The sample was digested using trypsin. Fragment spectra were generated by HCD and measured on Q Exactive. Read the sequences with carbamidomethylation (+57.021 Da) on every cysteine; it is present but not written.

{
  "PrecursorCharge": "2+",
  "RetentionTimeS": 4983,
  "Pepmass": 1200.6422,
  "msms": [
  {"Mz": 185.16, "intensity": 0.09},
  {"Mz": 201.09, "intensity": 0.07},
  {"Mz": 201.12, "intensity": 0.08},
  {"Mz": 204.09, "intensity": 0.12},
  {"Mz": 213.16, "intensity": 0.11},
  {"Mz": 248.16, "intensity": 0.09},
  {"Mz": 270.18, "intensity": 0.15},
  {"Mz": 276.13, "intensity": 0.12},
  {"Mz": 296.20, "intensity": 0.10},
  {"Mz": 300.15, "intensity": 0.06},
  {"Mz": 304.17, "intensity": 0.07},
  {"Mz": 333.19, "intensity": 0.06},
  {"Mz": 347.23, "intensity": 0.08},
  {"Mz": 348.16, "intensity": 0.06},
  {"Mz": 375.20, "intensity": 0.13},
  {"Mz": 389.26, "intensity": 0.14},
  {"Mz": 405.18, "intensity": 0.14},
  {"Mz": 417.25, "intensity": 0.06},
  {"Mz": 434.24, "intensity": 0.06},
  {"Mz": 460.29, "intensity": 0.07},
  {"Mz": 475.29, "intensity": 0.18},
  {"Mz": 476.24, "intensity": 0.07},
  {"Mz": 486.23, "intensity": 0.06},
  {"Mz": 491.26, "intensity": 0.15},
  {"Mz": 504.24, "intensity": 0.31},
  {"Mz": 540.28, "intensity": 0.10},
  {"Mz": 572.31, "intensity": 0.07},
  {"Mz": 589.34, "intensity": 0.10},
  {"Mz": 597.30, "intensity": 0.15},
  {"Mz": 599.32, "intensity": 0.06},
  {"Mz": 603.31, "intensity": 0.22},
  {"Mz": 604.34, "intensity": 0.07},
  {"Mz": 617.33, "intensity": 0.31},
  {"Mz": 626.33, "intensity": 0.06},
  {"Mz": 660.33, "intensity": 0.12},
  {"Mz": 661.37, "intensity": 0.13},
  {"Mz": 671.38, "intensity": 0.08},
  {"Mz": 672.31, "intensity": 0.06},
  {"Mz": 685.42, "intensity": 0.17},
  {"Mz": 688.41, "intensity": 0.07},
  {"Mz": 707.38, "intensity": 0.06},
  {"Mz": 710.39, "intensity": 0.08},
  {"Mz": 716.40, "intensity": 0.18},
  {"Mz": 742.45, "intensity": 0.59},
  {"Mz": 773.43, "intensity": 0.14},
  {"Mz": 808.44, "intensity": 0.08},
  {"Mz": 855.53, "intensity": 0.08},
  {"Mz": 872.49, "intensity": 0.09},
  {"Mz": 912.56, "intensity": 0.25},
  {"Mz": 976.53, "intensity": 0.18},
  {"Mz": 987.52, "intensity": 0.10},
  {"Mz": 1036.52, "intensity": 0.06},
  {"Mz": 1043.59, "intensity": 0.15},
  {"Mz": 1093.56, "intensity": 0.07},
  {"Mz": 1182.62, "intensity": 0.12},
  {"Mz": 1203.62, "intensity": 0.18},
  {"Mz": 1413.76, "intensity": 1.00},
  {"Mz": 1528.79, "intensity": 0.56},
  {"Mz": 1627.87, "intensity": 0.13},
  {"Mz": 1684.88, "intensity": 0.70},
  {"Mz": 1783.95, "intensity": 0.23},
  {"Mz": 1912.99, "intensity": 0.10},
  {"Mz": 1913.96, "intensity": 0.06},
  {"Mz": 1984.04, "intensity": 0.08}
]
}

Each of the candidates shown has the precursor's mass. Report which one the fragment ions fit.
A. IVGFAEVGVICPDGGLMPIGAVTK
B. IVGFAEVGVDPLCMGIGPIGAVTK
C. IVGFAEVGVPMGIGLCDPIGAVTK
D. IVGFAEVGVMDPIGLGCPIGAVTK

B, namely IVGFAEVGVDPLCMGIGPIGAVTK. How many b and y ions match? 18 for A, 25 for B, 17 for C and 17 for D.

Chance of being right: 99%
Peak identities: a2+ at 185.16; AE internal at 201.09; VT internal at 201.12; b2+ at 213.16; y2+ at 248.16; b3+ at 270.18; GFA internal at 276.13; AEV internal at 300.15; VGF internal at 304.17; y3+ at 347.23; FAE internal at 348.16; VGFA internal at 375.20; GFAE internal at 405.18; b4+ at 417.25; y5+ at 475.29; a6+ at 589.34; b6-H2O+ at 599.32; b6+ at 617.33; y7+ at 685.42; a7+ at 688.41; y14++ at 707.38; b7+ at 716.40; y8+ at 742.45; b8+ at 773.43; y9+ at 855.53; b9+ at 872.49; y10+ at 912.56; b10+ at 987.52; y11+ at 1043.59; y12+ at 1203.62; y14+ at 1413.76; y15+ at 1528.79; y16+ at 1627.87; y17+ at 1684.88; y18+ at 1783.95; y19+ at 1912.99; y20+ at 1984.04